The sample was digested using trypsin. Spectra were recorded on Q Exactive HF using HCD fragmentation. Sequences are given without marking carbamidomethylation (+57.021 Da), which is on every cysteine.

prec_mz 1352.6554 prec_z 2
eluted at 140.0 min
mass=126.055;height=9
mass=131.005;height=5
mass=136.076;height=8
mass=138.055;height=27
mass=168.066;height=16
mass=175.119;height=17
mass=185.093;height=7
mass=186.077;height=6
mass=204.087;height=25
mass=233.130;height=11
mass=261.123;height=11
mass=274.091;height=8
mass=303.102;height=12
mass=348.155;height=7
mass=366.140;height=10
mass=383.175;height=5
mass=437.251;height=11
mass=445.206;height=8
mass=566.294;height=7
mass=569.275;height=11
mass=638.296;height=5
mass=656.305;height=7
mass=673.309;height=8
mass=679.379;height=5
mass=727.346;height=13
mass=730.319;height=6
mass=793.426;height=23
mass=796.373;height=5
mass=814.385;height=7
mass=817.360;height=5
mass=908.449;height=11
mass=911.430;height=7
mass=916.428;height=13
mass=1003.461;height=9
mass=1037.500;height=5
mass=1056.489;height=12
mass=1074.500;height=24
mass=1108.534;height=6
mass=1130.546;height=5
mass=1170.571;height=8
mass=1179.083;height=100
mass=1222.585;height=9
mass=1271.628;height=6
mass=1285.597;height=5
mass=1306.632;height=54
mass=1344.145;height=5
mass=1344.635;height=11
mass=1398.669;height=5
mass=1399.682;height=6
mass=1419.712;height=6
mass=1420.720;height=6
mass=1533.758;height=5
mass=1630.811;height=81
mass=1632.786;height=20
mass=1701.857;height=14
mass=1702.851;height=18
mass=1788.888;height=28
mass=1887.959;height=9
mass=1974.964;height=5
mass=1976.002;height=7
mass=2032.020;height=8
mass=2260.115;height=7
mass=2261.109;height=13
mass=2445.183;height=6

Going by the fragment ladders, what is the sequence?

The neutral mass of the precursor (m/z 1352.6554, 2+) is 2703.296 Da.

y series from the C-terminal end, starting value H2O + H+ (19.018):
y1 175.119: +156.101 = R
y3 437.251: +262.132 = perhaps V + Y (order unknown)
y4 566.294: +129.043 = E
y5 679.379: +113.085 = L/I
y6 793.426: +114.047 = N
y7 908.449: +115.023 = D
y8 1037.500: +129.051 = E
y9 1108.534: +71.034 = A
y11 1306.632: +198.098 = perhaps P + T (order unknown)
y12 1419.712: +113.080 = L/I
y13 1533.758: +114.046 = N
y14 1630.811: +97.053 = P
y15 1701.857: +71.046 = A
y16 1788.888: +87.031 = S
y17 1887.959: +99.071 = V
y19 2032.020: +144.061 = perhaps G + S (order unknown)
y21 2260.115: +228.095 = perhaps D + L/I, or E + V, or M + P, or N + N (order unknown)
The last y ion falls 444.19 short of MH+, which corresponds to a gap of unknown composition

b series read N-terminus first; origin at a proton (1.007):
b2 261.123: +260.116 = perhaps L/I + M(+15.99), or P + Y (order unknown)
b3 348.155: +87.032 = S
b4 445.206: +97.051 = P
b6 673.309: +228.103 = perhaps D + L/I, or E + V, or M + P, or N + N (order unknown)
b7 730.319: +57.010 = G
b8 817.360: +87.041 = S
b9 916.428: +99.068 = V
b10 1003.461: +87.033 = S
b11 1074.500: +71.039 = A
b13 1285.597: +211.097 = perhaps N + P (order unknown)
b14 1398.669: +113.072 = L/I

These steps get as far as <260.116>SP<228.103>GSVSAPNL<198.098>AEDNLE<262.132>R, leaving the gaps open. Each L may be isoleucine.

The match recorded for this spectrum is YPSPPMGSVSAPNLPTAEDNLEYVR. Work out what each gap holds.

260.116: YP, 260.116 by calculation
228.103: PM, 228.093 by calculation
198.098: PT, 198.100 by calculation
262.132: YV, 262.132 by calculation
Whole peptide: calculated 2703.285 Da, measured 2703.296.

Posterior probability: 99%
Ions assigned:
- 175.12: y1
- 437.25: y3
- 566.29: y4
- 679.38: y5
- 793.43: y6
- 908.45: y7
- 1037.50: y8
- 1108.53: y9
- 1306.63: y11
- 1419.71: y12
- 1533.76: y13
- 1630.81: y14
- 1701.86: y15
- 1788.89: y16
- 1887.96: y17
- 1974.96: y18
- 2032.02: y19
- 2260.12: y21
- 1130.55: y21²⁺
- 1179.08: y22²⁺
- 1222.59: y23²⁺
- 261.12: b2
- 348.16: b3
- 445.21: b4
- 673.31: b6
- 730.32: b7
- 817.36: b8
- 916.43: b9
- 1003.46: b10
- 1074.50: b11
- 1285.60: b13
- 1398.67: b14
- 1170.57: y22-NH3²⁺
- 1056.49: b11-H2O
- 233.13: a2
- 1344.15: parent-NH3²⁺
- 185.09: int PS
- 383.18: int PPMG
- 569.28: int PPMGSV
- 136.08: imm(Y)
- 1399.68: b14 13C
- 1420.72: y12 13C
- 1702.85: y15 13C
- 2261.11: y21 13C